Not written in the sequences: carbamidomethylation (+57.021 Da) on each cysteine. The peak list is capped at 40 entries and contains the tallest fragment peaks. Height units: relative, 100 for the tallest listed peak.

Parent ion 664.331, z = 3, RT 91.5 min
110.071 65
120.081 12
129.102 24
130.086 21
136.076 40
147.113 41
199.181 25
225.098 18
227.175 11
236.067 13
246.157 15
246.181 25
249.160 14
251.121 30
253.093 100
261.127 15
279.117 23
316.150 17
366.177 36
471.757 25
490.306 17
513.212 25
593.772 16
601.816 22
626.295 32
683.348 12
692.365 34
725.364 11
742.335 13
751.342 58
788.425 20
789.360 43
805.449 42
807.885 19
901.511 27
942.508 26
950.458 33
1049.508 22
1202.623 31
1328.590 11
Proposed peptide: DHLM[Oxidation]LYPYHLSDIMVK - firm, 99%
Mods: oxidation on M4
Formula: C91H139N21O25S2
Intensity explained: 78%
Protein match: Protein FAM91A1 (Fam91a1, Q3UVG3)
Location: 73-88
What each peak is: [(253.093, "b2"), (110.071, "H immonium"), (751.342, "b12(2+)"), (789.360, "b6"), (805.449, "y7"), (147.113, "y1"), (136.076, "Y immonium"), (366.177, "b3"), (692.365, "y6"), (626.295, "b5"), (1202.623, "y10"), (942.508, "y8"), (471.757, "y8(2+)"), (246.181, "y2"), (513.212, "b4"), (129.102, "y1-18"), (601.816, "y10(2+)"), (130.086, "y1-17"), (788.425, "y7-17"), (807.885, "b13(2+)"), (225.098, "a2"), (316.150, "LSD internal"), (490.306, "y4"), (593.772, "b9(2+)"), (261.127, "LM[Oxidation] internal"), (742.335, "b12-18(2+)"), (683.348, "y11(2+)"), (725.364, "b6-64")]

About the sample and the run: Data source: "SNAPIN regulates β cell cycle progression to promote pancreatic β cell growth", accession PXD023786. The sample material stems from Mus musculus. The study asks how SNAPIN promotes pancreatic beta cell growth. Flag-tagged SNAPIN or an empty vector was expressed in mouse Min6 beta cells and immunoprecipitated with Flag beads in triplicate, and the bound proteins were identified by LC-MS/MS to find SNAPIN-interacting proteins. Sample details: strain: Min6; material: pancreatic beta cell line cells; treatment: anti-Flag pull-down; extract: Flag immunoprecipitation eluate. The peptides result from digestion with trypsin. Precursors were fragmented using HCD; instrument: Orbitrap Fusion Lumos.